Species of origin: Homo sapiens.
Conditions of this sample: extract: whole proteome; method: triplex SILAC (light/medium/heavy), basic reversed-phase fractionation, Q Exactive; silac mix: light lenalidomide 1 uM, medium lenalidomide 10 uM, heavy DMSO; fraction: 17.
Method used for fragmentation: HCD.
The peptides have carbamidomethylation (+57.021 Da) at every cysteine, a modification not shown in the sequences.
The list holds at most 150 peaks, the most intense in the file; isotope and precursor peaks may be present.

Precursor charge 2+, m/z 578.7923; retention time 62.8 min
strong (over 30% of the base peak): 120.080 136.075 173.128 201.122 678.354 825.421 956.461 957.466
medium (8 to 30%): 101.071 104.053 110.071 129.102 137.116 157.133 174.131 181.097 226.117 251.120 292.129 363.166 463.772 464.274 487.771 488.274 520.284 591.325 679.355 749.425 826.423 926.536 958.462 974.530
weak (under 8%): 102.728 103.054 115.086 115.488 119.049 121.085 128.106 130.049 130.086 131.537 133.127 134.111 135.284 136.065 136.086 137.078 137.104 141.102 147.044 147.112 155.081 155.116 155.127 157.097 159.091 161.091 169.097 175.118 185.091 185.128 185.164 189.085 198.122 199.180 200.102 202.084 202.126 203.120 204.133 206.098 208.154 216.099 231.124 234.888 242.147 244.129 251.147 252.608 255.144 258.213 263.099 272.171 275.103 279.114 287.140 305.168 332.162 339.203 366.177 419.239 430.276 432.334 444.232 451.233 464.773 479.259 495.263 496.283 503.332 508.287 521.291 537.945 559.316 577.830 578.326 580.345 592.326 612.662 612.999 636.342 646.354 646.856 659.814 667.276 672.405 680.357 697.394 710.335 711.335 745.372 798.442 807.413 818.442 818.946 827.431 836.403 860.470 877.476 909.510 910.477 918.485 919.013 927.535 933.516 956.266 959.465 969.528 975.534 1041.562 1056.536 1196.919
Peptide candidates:
  TVMFSATFPR - high, 99%
Modified residues: none | Chemical formula: C53H81N13O14S | Monoisotopic mass: 1155.5747 Da | Protein's organism: Homo sapiens | Observed mass: 1155.570 Da
Fragment annotation: a2 (173.128), y8 (956.461), b2 (201.122), y6 (678.354), y7 (825.421), y8 iso1 (957.466), imm. F (120.080), y7 iso1 (826.423), y6 iso1 (679.355), int(MF-CO) (251.120), y5 (591.325), imm. M (104.053), y8 iso2 (958.462), y4 (520.284), a2 iso1 (174.131), b3 (332.162), y2 (272.171), y2-NH3 (255.144), b2 iso1 (202.126), y1 (175.118), int(MF) (279.114), y3 (419.239), y6 iso2 (680.357), y7 iso2 (827.431), y5 iso1 (592.326), y4 iso1 (521.291), y7-H2O (807.413), y8 iso3 (959.465), imm. F iso1 (121.085)